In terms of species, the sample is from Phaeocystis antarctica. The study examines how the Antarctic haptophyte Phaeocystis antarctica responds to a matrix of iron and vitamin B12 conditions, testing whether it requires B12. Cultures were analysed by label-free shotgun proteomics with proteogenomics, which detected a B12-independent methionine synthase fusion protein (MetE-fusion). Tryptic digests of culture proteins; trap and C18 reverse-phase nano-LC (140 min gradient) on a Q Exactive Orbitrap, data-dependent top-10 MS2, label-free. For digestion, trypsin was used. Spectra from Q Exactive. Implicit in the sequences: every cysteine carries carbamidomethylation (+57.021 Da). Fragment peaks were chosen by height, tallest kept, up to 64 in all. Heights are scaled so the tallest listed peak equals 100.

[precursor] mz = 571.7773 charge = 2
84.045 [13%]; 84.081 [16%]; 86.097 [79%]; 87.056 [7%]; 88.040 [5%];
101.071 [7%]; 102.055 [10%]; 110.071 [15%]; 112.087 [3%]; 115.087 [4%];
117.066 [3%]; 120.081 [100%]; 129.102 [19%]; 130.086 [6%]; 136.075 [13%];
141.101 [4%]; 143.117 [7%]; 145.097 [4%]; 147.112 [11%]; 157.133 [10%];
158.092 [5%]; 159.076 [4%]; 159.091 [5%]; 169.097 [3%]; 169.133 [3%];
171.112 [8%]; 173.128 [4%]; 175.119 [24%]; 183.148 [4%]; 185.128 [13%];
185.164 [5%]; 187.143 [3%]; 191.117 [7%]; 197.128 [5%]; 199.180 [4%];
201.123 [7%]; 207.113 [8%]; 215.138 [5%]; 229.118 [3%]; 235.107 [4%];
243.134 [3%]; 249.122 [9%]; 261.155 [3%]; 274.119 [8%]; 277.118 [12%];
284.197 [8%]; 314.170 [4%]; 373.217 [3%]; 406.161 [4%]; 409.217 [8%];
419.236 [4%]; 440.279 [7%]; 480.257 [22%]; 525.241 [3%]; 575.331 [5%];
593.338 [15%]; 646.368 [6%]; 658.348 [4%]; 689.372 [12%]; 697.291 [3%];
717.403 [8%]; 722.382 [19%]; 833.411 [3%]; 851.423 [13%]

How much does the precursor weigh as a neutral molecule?
That works out to 1141.540 Da: (m/z − 1.00728) × 2.

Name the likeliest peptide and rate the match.
GSFEEIASFR (99%)

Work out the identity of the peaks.
175.119: y1+ | 409.217: y3+ | 480.257: y4+ | 593.338: y5+ | 722.382: y6+ | 851.423: y7+ | 158.092: y1-NH3+ | 575.331: y5-H2O+ | 833.411: y7-H2O+ | 274.119: b3-H2O+ | 117.066: a2+ | 157.133: int. IA-CO | 159.076: int. AS | 185.128: int. IA | 207.113: int. SF-CO | 215.138: int. EI-CO | 235.107: int. SF | 243.134: int. EI | 249.122: int. FE-CO | 277.118: int. FE | 314.170: int. EIA | 406.161: int. FEE | 84.045: immonium E-H2O | 86.097: immonium L/I | 102.055: immonium E | 112.087: immonium R-NH3 | 120.081: immonium F

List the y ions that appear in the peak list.
y1, y3, y4, y5, y6 and y7.

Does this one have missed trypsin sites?
Missed cleavages: none.

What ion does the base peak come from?
The peak at m/z 120.081 is immonium F: the immonium ion of phenylalanine.

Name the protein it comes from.
Ras-like protein (PANT1444_LOCUS12520, A0A7S0HPR4), residues 100 to 109; it is shared, with other genes numbering 1.